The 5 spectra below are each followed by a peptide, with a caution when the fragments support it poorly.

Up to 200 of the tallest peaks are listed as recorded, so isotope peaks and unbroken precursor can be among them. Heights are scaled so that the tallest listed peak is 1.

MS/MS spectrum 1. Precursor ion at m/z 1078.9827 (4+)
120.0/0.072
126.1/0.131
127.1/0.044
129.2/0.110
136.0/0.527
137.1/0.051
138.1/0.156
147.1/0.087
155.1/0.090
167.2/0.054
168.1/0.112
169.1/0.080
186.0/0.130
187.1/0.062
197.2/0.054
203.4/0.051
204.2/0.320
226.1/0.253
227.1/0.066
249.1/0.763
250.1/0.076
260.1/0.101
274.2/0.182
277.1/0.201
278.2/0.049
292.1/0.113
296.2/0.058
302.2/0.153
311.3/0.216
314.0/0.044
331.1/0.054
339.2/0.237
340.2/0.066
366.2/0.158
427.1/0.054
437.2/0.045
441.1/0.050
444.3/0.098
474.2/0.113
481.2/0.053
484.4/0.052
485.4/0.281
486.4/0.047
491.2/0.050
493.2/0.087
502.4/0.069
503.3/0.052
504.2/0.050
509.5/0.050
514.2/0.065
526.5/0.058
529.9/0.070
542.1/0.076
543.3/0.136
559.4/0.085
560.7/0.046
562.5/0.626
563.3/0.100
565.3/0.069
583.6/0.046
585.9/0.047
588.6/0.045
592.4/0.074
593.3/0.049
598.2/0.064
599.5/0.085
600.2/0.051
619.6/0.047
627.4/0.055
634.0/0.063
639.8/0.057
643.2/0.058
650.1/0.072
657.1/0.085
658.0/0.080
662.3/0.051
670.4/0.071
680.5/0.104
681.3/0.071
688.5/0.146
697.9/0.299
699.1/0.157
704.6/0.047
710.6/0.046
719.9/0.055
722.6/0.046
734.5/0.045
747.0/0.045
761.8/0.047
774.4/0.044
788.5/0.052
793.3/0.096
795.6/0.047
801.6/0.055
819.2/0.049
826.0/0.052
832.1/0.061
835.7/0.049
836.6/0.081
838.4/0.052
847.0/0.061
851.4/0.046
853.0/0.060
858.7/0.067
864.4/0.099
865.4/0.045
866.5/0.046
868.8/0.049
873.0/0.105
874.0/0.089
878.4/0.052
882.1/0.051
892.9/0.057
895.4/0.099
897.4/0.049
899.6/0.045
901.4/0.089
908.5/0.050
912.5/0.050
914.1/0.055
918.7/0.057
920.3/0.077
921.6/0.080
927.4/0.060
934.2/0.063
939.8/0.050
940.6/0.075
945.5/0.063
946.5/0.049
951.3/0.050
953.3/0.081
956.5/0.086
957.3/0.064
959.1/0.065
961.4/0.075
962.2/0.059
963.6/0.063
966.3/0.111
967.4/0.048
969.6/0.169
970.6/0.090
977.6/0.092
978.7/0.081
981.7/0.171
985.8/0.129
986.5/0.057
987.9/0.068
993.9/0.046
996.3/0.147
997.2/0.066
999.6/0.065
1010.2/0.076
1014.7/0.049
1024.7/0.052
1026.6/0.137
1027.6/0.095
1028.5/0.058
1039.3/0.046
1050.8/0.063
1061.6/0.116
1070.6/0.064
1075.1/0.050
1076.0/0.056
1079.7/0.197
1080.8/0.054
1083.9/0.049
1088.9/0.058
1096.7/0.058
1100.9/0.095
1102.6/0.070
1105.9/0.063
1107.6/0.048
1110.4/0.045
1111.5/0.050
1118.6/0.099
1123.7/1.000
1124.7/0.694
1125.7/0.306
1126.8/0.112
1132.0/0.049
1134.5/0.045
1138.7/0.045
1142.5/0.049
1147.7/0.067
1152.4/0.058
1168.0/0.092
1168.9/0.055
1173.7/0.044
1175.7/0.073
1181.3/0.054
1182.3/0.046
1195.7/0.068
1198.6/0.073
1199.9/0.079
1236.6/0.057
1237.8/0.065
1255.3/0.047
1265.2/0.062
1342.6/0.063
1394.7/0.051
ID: YLPGAITS[Phospho]PDEHILT[Phospho]PDSSFS[Phospho]KS[Phospho]PESLPGPALEDIAIK
How sure: less likely
Alternative assignments: YLPGAITS[Phospho]PDEHILT[Phospho]PDSS[Phospho]FSKS[Phospho]PESLPGPALEDIAIK, less likely; YLPGAITS[Phospho]PDEHILT[Phospho]PDS[Phospho]SFSKS[Phospho]PESLPGPALEDIAIK, less likely
The fragments leave the site open.
Neutral mass: 4311.902 Da
Ion assignments (top candidate): 129.2: y(1)-18; 136.0: imm Y; 147.1: y(1); 249.1: a(2); 260.1: y(2); 277.1: b(2); 444.3: y(4); 485.4: y(9)^2; 502.4: b(5); 559.4: y(5); 562.5: y(11)^2; 688.5: y(6) or a(7); 801.6: y(7); 969.6: y(9); 970.6: y(9)+i; 985.8: b(18)-98^2; 1026.6: y(10); 1027.6: y(10)+i; 1102.6: b(20)-98^2; 1123.7: y(11); 1124.7: y(11)+i

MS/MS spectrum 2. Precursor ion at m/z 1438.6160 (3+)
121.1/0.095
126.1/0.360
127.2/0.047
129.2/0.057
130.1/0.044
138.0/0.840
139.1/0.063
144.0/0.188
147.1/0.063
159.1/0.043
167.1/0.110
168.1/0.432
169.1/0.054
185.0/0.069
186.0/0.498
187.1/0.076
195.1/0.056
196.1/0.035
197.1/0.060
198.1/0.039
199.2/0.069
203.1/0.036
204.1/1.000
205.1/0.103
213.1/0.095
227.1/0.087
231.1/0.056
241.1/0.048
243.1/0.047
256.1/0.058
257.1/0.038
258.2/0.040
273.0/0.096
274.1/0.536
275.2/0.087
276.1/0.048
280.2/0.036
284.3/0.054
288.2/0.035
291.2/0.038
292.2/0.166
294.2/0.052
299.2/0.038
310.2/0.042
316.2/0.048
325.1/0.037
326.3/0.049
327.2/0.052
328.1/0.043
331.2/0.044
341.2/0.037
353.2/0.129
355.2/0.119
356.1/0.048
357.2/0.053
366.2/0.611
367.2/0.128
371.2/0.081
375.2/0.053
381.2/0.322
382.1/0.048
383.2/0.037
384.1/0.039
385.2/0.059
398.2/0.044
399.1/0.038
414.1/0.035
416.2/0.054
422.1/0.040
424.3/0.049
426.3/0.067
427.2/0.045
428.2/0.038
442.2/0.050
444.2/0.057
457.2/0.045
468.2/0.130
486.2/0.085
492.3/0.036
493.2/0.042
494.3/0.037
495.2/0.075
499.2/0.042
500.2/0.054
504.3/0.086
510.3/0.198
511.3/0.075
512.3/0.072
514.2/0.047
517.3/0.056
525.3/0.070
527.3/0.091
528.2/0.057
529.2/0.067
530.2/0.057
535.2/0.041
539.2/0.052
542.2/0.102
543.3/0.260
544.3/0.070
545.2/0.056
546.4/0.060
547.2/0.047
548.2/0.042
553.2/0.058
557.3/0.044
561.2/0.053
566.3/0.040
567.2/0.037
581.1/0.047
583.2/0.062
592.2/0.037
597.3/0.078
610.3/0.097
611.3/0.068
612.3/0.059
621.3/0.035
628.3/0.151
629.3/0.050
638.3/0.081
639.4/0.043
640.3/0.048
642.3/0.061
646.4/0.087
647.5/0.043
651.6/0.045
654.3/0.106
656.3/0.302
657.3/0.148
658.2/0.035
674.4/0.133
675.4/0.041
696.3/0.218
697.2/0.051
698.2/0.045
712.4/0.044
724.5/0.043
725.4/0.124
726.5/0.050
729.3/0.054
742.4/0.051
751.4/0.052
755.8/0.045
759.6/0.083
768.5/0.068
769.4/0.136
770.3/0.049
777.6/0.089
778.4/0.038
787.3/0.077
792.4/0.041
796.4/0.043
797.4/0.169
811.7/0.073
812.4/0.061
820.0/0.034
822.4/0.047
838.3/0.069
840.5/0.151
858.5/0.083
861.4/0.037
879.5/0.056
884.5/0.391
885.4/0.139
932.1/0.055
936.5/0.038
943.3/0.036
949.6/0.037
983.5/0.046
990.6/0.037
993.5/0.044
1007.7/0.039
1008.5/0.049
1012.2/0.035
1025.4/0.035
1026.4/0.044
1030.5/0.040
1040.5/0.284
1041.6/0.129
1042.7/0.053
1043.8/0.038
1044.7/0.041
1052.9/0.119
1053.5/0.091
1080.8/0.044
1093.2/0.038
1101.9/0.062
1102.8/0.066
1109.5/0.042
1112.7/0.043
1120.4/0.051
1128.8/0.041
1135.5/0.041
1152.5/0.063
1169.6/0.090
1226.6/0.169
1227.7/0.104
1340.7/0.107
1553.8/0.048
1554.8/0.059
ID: unknown
Neutral mass: 4312.826 Da

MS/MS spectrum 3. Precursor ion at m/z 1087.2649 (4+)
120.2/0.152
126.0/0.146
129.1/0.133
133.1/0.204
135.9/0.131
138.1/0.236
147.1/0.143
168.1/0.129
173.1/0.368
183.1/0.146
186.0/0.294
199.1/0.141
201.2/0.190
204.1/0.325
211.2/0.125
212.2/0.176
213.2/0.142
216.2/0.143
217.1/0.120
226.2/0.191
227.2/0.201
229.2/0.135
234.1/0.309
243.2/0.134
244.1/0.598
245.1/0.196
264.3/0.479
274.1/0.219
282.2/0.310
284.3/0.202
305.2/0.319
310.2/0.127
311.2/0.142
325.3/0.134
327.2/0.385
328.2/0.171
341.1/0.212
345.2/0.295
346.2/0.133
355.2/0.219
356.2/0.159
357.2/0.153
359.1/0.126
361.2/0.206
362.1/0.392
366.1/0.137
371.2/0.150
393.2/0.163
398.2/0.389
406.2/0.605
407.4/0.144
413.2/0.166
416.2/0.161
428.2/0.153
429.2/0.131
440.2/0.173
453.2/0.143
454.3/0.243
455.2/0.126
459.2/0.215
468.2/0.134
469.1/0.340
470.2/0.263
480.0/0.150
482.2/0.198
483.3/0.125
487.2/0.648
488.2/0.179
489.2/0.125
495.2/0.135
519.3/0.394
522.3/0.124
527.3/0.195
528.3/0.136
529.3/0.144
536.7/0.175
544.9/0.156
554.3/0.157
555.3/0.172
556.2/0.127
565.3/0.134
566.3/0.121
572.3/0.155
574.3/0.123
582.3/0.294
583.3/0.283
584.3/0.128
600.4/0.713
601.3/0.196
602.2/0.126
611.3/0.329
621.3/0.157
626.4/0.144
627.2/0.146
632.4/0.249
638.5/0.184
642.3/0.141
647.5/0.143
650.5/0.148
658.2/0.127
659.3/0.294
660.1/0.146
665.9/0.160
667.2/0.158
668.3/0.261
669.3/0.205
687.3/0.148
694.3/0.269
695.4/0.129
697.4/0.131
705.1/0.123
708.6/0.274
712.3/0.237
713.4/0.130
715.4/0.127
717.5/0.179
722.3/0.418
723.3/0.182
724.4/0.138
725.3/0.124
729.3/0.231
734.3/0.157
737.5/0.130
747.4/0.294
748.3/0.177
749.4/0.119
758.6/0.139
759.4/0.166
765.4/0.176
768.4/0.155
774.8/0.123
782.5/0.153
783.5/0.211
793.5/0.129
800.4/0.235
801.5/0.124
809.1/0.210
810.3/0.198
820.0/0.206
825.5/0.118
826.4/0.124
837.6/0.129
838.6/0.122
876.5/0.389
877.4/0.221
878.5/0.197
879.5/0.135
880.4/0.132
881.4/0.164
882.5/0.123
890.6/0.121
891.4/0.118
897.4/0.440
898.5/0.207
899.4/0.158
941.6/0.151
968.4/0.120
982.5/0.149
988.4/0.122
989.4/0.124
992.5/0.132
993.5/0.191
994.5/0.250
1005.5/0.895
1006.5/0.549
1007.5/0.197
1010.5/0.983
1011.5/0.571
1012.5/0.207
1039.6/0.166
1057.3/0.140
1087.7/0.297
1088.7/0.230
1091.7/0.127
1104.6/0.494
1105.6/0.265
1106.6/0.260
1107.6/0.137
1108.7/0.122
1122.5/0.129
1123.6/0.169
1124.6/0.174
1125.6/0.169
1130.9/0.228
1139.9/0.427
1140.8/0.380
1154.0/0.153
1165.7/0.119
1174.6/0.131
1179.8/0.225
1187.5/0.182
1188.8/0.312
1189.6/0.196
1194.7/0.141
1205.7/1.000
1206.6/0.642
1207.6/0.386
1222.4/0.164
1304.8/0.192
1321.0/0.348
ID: DQTAALPLAAEETANLPPSPPPS[Phospho]PASEQT[Phospho]VTVEEDLLTASK
How sure: less likely
Alternative assignments: DQTAALPLAAEETANLPPSPPPS[Phospho]PAS[Phospho]EQTVTVEEDLLTASK, less likely; DQTAALPLAAEETANLPPS[Phospho]PPPS[Phospho]PASEQTVTVEEDLLTASK, less likely; DQTAALPLAAEETANLPPS[Phospho]PPPSPASEQT[Phospho]VTVEEDLLTASK, less likely
The fragments leave the site open.
Neutral mass: 4345.030 Da
Ion assignments (top candidate): 129.1: y(1)-18; 147.1: y(1); 234.1: y(2); 244.1: b(2); 305.2: y(3); 327.2: b(3)-18; 345.2: b(3); 398.2: b(4)-18; 406.2: y(4); 407.4: y(4)+i; 416.2: b(4); 487.2: b(5); 488.2: b(5)+i; 519.3: y(5); 582.3: b(6)-18; 600.4: b(6); 601.3: b(6)+i; 632.4: y(6); 697.4: b(7); 747.4: y(7); 748.3: y(7)+i; 876.5: y(8); 877.4: y(8)+i; 881.4: b(9); 994.5: b(20)^2; 1005.5: y(9); 1006.5: y(9)+i; 1091.7: b(22)^2; 1104.6: y(10); 1105.6: y(10)+i; 1205.7: y(11); 1206.6: y(11)+i; 1321.0: y(24)^2

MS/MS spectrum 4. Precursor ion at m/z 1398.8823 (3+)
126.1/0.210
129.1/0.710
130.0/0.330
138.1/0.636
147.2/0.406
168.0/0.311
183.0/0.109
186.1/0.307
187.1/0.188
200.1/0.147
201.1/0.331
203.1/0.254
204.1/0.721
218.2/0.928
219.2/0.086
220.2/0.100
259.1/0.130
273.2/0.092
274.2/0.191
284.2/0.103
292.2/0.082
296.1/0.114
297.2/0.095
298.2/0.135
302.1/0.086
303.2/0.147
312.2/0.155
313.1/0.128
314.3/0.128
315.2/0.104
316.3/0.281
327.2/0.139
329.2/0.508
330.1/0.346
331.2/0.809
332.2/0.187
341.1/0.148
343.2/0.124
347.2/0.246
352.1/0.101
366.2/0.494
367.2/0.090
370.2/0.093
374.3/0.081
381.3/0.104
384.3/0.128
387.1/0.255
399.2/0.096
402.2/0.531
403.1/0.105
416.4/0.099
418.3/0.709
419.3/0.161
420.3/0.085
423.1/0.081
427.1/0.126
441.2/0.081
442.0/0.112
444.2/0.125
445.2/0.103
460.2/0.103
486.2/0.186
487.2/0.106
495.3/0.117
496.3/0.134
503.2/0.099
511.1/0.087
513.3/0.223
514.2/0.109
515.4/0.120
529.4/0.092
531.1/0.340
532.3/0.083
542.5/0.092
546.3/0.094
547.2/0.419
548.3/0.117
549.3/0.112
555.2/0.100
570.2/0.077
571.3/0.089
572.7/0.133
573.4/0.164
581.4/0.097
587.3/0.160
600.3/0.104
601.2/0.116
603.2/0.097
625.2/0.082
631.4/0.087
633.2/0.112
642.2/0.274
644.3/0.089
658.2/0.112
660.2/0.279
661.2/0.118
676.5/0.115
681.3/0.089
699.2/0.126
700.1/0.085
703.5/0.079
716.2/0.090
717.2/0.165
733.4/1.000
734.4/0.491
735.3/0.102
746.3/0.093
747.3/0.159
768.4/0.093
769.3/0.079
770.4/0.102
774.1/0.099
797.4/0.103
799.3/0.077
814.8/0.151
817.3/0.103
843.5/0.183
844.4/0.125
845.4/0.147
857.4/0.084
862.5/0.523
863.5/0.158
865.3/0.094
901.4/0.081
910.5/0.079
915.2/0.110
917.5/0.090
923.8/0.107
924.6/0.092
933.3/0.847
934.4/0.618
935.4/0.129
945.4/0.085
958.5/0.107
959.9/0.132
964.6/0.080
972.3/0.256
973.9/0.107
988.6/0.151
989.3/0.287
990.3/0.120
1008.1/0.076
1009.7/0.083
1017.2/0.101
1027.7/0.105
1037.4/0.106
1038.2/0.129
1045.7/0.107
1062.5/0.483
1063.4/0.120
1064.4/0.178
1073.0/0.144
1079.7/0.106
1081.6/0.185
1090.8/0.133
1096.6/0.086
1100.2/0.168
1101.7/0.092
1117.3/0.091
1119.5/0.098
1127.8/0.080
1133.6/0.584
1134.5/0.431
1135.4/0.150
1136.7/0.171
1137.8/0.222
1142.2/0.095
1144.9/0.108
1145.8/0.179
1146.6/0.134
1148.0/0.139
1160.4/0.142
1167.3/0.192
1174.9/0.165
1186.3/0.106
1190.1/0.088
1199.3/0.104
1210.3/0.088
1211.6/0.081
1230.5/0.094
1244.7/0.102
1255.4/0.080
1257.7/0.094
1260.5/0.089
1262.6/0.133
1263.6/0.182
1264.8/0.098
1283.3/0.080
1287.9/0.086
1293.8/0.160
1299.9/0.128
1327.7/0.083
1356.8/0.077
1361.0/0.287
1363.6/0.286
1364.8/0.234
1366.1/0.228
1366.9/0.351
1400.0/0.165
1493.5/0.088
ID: SDQAEEGGSEKEGS[Phospho]SEKEEGEQEEGETEAEAEGEEAEAK
How sure: about even
Alternative assignments: SDQAEEGGSEKEGSS[Phospho]EKEEGEQEEGETEAEAEGEEAEAK, less likely; SDQAEEGGS[Phospho]EKEGSSEKEEGEQEEGETEAEAEGEEAEAK, less likely
The fragments leave the site open.
Organism: Homo sapiens; Neutral mass: 4193.625 Da
Ion assignments (top candidate): 129.1: y(1)-18; 147.2: y(1); 203.1: b(2); 218.2: y(2); 303.2: a(3); 329.2: y(3)-18; 331.2: b(3); 347.2: y(3); 402.2: b(4); 403.1: b(4)+i; 418.3: y(4); 419.3: y(4)+i; 513.3: b(5)-18; 531.1: b(5); 532.3: b(5)+i; 547.2: y(5); 548.3: y(5)+i; 660.2: b(6); 661.2: b(6)+i; 717.2: b(7); 733.4: y(7); 734.4: y(7)+i; 845.4: y(8)-17; 862.5: y(8); 863.5: y(8)+i; 933.3: y(9); 934.4: y(9)+i; 988.6: b(19)-98^2; 1062.5: y(10); 1063.4: y(10)+i; 1081.6: b(21)-98^2; 1127.8: y(32)-98^3; 1133.6: y(11); 1134.5: y(11)+i; 1262.6: y(12); 1363.6: y(13); 1364.8: y(13)+i

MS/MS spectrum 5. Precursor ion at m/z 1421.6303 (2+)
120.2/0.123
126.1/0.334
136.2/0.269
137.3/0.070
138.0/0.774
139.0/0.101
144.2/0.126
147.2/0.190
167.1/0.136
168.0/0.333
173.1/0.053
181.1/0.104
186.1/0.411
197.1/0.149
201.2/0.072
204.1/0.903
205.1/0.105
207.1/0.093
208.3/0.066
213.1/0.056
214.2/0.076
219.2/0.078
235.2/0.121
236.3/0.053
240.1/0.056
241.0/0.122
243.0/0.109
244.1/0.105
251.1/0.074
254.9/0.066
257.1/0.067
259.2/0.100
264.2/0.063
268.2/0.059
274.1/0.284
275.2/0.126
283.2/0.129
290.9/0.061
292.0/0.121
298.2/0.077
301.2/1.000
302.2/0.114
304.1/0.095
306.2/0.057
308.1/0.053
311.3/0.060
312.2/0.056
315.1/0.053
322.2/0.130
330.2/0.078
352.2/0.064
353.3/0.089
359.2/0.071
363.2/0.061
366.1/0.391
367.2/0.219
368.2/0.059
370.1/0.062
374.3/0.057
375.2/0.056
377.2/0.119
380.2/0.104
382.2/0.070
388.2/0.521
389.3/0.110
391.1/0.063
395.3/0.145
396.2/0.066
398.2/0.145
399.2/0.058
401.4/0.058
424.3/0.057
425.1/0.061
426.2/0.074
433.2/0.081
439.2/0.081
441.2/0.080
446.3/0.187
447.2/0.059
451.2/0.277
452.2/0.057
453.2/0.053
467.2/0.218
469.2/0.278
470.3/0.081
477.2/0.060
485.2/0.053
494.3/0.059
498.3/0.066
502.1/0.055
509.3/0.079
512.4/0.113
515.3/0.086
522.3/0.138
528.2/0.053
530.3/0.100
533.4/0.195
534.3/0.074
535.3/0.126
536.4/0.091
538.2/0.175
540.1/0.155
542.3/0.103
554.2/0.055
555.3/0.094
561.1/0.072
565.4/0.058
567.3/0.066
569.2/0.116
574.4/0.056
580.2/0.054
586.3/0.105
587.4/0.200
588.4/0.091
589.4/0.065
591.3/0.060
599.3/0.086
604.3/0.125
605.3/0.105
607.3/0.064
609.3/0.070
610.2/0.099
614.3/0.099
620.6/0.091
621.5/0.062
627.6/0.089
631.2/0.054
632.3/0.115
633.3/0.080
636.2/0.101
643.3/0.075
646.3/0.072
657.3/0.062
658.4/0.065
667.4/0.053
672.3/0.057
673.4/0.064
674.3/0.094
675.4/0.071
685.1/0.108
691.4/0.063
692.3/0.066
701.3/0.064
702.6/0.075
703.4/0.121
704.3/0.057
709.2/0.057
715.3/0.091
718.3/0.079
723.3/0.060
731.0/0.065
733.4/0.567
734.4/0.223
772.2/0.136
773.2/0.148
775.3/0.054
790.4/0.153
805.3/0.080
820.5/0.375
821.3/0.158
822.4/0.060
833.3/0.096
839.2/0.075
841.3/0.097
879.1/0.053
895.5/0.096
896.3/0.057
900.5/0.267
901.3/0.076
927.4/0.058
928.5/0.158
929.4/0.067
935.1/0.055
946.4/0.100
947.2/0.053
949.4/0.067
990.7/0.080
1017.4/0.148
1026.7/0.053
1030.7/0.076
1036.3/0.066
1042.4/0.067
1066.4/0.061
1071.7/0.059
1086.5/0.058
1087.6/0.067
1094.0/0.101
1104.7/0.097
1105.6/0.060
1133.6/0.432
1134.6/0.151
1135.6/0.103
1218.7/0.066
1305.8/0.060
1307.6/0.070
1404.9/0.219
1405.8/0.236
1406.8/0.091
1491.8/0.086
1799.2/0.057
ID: AYSYFASSS[Phospho]PPLSPSSPSESPTFSPGK
How sure: more likely than not
Alternative assignments: AYSYFASSSPPLS[Phospho]PSSPSESPTFSPGK, less likely; AYSYFASS[Phospho]SPPLSPSSPSESPTFSPGK, less likely
The fragments leave the site open.
Organism: Homo sapiens; Neutral mass: 2841.246 Da
Ion assignments (top candidate): 120.2: imm F; 136.2: imm Y; 147.2: y(1); 186.1: y(2)-18; 204.1: y(2); 207.1: a(2); 235.2: b(2); 283.2: y(3)-18; 301.2: y(3); 304.1: b(3)-18; 322.2: b(3); 388.2: y(4); 389.3: y(4)+i; 467.2: b(4)-18; 485.2: b(4); 535.3: y(5); 604.3: a(5); 614.3: b(5)-18; 632.3: b(5); 636.2: y(6); 703.4: b(6); 704.3: b(6)+i; 733.4: y(7); 734.4: y(7)+i; 790.4: b(7); 820.5: y(8); 821.3: y(8)+i; 946.4: b(9)-98; 947.2: b(9)-98+i; 949.4: y(9); 1133.6: y(11); 1134.6: y(11)+i; 1307.6: y(13); 1491.8: y(15)

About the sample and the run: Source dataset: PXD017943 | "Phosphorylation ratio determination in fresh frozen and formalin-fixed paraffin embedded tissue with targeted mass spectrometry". Derived from Homo sapiens. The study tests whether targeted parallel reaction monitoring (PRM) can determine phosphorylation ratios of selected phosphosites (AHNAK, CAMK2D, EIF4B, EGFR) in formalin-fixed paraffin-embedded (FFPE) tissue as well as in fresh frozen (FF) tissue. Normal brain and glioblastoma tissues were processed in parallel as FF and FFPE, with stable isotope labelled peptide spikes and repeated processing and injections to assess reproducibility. Data were collected on Orbitrap Fusion Lumos. Fragment masses are of low resolution, good to about 0.5 m/z.